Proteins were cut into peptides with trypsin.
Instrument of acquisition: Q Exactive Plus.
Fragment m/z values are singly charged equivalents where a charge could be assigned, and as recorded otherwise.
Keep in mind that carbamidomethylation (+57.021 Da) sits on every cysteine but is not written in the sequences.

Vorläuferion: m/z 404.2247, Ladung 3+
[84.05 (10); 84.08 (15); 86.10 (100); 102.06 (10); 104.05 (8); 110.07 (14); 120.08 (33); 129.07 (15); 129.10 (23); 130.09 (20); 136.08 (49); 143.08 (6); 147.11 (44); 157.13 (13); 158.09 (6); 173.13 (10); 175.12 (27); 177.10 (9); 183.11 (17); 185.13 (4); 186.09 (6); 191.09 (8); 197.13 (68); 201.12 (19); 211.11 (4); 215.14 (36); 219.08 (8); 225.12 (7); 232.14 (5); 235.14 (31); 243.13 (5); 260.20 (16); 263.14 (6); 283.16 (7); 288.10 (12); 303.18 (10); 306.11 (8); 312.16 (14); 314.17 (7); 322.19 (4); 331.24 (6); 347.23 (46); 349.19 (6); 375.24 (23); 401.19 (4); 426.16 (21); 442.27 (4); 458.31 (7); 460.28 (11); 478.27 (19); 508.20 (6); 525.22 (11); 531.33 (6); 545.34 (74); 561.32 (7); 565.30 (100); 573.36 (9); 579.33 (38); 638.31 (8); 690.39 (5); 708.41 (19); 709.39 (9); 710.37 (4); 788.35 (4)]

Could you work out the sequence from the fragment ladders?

For precursor m/z 404.2247 and charge 3+: neutral mass 1209.652 Da.

y series, C-terminal residue first, counted from water plus a proton (19.018):
y1 147.11: +128.09 = K
y2 260.20: +113.09 = L/I
y3 331.24: +71.04 = A
y4 460.28: +129.04 = E
y5 573.36: +113.08 = L/I
Between the last y ion and the whole peptide (MH+): 637.30 = an unread stretch

The b series goes from the N-terminus, and its starting value is a proton (1.007):
b? 426.16: +425.15 = an unread stretch
b? 525.22: +99.06 = V
b? 638.31: +113.09 = L/I

These singly charged ions give only part of the sequence: [425.15]VLLEALK. Mass does not tell L from I, so L stands for either.

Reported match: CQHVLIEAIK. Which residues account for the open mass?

C[Carbamidomethyl]QH accounts for the 425.15 gap (calc. 425.148).
Total: 1209.654 Da calculated, 1209.652 Da from the precursor.

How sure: 99%
Annotation:
m/z 84.05: E-H2O immonium
m/z 84.08: K-NH3 immonium
m/z 86.10: L/I immonium
m/z 102.06: E immonium
m/z 110.07: H immonium
m/z 129.10: y1-H2O+
m/z 130.09: y1-NH3+
m/z 147.11: y1+
m/z 260.20: y2+
m/z 314.17: internal IEA
m/z 331.24: y3+
m/z 426.16: b3+
m/z 442.27: y4-H2O+
m/z 460.28: y4+
m/z 508.20: b4-NH3+
m/z 525.22: b4+
m/z 573.36: y5+
m/z 638.31: b5+